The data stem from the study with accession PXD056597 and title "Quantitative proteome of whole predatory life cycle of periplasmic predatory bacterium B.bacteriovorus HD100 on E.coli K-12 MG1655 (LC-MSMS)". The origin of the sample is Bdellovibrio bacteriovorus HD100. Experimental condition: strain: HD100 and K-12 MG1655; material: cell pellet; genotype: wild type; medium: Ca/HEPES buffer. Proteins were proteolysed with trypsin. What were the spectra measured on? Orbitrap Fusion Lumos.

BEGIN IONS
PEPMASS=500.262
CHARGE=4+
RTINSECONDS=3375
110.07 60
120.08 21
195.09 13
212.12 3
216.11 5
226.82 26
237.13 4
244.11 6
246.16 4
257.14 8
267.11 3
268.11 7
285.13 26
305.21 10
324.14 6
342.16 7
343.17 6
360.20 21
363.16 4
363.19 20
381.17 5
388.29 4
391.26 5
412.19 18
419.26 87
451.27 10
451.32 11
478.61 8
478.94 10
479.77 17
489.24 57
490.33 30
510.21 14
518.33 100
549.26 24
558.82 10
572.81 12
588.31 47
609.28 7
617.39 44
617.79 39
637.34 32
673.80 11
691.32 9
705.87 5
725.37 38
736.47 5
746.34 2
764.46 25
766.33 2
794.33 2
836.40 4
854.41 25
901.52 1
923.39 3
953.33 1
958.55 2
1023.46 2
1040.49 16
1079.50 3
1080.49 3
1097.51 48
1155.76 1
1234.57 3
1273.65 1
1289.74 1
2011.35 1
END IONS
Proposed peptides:
#1 (+304.21)-NVVFHGWEHVENAR, 99%
Modifications: a TMTpro tag on the N-terminus
Elemental formula: C84[13C]7H133N25[15N]2O24
Monoisotopic mass: 1997.0192 Da
Intensity explained: 89%
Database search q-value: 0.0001
Protein match: Lipid A biosynthesis lauroyl acyltransferase (msbB, Q6MMX3)
Residues: 94-107
Observed mass: 1997.019 Da
Order not shown by the fragments: A13-R14
Identified fragments:
110.07 → imm(H)
120.08 → imm(F)
195.09 → int. HG
216.11 → int. GW-CO
237.13 → int. HV
244.11 → int. GW
246.16 → y2+
257.14 → int. FH-CO
267.11 → int. EH
285.13 → int. FH
305.21 → tag ion
342.16 → int. FHG
343.17 → y3-NH3+
360.20 → y3+
363.19 → y6++
381.17 → int. HGW
391.26 → a1+
412.19 → y10+++
419.26 → b1+
451.27 → b5++
479.77 → b6++
489.24 → y4+
490.33 → a2+
510.21 → int. HGWE
518.33 → b2+
549.26 → y9++
572.81 → b7++
588.31 → y5+
617.39 → b3+
617.79 → y10++
637.34 → b8++
691.32 → y11++
705.87 → b9++
725.37 → y6+
736.47 → a4+
764.46 → b4+
836.40 → y7-H2O+
854.41 → y7+
901.52 → b5+
958.55 → b6+
1023.46 → y8-NH3+
1040.49 → y8+
1079.50 → y9-H2O+
1080.49 → y9-NH3+
1097.51 → y9+
1234.57 → y10+
1273.65 → b8+